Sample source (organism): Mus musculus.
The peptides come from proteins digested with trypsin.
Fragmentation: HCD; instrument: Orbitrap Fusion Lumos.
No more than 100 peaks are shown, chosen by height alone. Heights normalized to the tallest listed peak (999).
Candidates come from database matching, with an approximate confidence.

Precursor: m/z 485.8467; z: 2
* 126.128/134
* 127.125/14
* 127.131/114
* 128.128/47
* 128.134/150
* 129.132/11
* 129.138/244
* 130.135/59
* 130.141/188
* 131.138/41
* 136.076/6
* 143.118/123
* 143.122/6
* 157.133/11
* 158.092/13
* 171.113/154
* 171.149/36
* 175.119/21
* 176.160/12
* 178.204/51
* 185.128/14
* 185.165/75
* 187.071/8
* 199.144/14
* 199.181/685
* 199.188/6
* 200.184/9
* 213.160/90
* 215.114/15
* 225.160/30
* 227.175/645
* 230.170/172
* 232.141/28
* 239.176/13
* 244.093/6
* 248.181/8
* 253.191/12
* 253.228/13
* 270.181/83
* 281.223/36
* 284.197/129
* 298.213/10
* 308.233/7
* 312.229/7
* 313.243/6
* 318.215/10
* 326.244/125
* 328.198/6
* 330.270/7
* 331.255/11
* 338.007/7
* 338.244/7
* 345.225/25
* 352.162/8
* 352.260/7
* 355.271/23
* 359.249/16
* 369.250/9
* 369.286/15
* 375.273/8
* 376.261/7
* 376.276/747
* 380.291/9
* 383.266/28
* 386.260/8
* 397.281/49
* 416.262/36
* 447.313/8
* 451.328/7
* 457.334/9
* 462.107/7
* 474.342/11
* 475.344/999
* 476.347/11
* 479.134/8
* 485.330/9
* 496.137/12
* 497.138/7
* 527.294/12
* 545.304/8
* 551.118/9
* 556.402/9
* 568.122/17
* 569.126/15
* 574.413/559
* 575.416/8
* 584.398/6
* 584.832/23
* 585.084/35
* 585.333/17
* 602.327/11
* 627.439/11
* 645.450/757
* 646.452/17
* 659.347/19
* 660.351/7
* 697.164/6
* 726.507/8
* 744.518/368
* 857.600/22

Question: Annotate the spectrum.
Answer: 376.276 -> y1 +K(tmt) | 475.344 -> y2 +V | 574.413 -> y3 +V | 645.450 -> y4 +A | 744.518 -> y5 +V | 857.600 -> y6 +L | 227.175 -> b2 +IL | 326.244 -> b3 +V | 397.281 -> b4 +A | 359.249 -> y1-NH3 | 457.334 -> y2-H2O | 556.402 -> y3-H2O | 627.439 -> y4-H2O | 308.233 -> b3-H2O | 199.181 -> a2 | 369.286 -> a4 | 143.118 -> internal-VA-CO | 171.113 -> internal-VA | 171.149 -> internal-VV-CO | 185.165 -> internal-LV-CO | 199.144 -> internal-VV | 213.160 -> internal-LV | 270.181 -> internal-VAV | 284.197 -> internal-LVA | 369.250 -> internal-VAVV | 383.266 -> internal-LVAV | 230.170 -> cleaved tag | 126.128 -> reporter ion | 127.125 -> reporter ion | 127.131 -> reporter ion | 128.128 -> reporter ion | 128.134 -> reporter ion | 129.132 -> reporter ion | 129.138 -> reporter ion | 130.135 -> reporter ion | 130.141 -> reporter ion | 131.138 -> reporter ion | 200.184 -> a2 isotope | 476.347 -> y2 isotope | 575.416 -> y3 isotope | 646.452 -> y4 isotope

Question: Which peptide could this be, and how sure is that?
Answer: ILVAVVK(tmt) (99%)

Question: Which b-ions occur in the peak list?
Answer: b2, b3 and b4.

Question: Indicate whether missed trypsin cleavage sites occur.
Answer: None were missed.

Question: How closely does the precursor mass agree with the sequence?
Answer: From the calculated m/z, 485.8467, an error of -0.1 ppm follows.

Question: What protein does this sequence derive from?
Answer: 26S proteasome non-ATPase regulatory subunit 12 (Psmd12, Q9D8W5), residues 66 to 72; it is shared, with other genes numbering 1.